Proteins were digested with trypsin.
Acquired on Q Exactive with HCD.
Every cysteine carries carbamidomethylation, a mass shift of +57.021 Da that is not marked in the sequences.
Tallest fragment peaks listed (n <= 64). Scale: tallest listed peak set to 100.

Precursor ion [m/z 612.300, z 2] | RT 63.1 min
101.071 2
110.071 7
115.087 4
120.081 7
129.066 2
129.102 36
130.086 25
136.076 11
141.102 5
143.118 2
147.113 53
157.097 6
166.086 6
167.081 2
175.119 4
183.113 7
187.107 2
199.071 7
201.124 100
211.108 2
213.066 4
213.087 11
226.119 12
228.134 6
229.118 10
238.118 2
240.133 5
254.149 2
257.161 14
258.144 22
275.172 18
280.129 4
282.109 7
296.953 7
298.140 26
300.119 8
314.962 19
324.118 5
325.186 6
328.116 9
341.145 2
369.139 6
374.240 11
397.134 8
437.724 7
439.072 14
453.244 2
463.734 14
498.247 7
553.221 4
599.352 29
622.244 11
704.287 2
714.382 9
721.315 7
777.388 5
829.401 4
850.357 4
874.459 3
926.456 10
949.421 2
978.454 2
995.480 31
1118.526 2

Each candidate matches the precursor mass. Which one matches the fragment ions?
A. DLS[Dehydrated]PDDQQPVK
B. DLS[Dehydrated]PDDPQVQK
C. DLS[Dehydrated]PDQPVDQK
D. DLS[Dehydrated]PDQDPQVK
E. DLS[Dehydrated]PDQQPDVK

Answer: B

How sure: fairly high, 90%
Identified fragments: [(101.071, "immonium Q"), (129.102, "y1-18"), (130.086, "y1-17"), (147.113, "y1"), (167.081, "int S[Dehydrated]P"), (183.113, "int LS[Dehydrated]"), (201.124, "a2"), (211.108, "b2-18"), (213.087, "int PD"), (226.119, "int PQ"), (228.134, "int QV"), (229.118, "b2"), (257.161, "y2-18"), (258.144, "y2-17"), (275.172, "y2"), (280.129, "b3-18"), (282.109, "int S[Dehydrated]PD"), (298.140, "b3"), (325.186, "int PQV"), (328.116, "int PDD"), (341.145, "int DPQ"), (374.240, "y3"), (397.134, "int S[Dehydrated]PDD"), (453.244, "int PQVQ"), (463.734, "y8^2+"), (498.247, "y9^2+"), (553.221, "int PDDPQ"), (599.352, "y5"), (704.287, "b7-18"), (714.382, "y6"), (829.401, "y7"), (850.357, "b8"), (926.456, "y8"), (949.421, "b9"), (978.454, "y9-17"), (995.480, "y9")]